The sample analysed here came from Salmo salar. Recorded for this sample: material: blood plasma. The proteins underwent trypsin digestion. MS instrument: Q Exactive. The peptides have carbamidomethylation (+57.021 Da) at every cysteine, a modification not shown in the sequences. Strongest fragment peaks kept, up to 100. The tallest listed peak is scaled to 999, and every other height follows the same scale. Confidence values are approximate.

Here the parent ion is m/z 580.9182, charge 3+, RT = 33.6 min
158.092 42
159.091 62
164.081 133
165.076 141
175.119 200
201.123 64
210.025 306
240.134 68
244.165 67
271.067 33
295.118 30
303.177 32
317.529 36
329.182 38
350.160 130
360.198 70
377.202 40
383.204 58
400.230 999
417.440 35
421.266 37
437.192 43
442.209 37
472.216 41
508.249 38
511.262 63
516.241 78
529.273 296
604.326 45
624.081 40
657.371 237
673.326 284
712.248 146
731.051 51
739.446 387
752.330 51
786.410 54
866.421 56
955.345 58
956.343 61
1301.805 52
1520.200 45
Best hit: [+26.0157]-HWSCDENEKEPGAR [high]
PTMs: an acetaldehyde adduct on the N-terminus
Calculated monoisotopic mass: 1739.7322 Da
Explained intensity: 56%
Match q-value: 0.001
Protein's organism: Salmo salar
Residues whose order the peaks leave open: C4-D5, E6-N7, G12-A13
Interpreted peaks:
158.092 → y1-NH3
159.091 → immonium W
164.081 → b1
175.119 → y1
303.177 → y3
329.182 → y6²⁺
350.160 → b2
383.204 → y4-NH3
400.230 → y4
437.192 → b3
442.209 → y8-NH3²⁺
511.262 → y5-H2O
529.273 → y5
657.371 → y6
712.248 → b5
786.410 → y7
955.345 → b7
956.343 → b7 M+1